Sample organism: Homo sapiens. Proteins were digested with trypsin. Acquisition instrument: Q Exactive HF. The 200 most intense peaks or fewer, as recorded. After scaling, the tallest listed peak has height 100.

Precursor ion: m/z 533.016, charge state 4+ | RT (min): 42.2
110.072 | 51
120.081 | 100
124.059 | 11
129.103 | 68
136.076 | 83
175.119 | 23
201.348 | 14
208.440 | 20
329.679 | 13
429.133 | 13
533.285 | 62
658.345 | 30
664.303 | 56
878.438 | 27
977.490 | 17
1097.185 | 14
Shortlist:
  ARESYGFNNIVGYPKEER (confidence 90%)
Modified residues: none | Theoretical neutral mass: 2128.0338 Da | Matched intensity: 58% | Observed mass: 2128.035 Da | Residues the ladder does not order: A1-G6, F7-I10, G12-Y13, P14-E17
Peak assignments: y1 = 175.12 | y5 = 658.35 | y5++ = 329.68 | y7 = 878.44 | y8 = 977.49 | b6 = 664.30 | imm F = 120.08 | imm Y = 136.08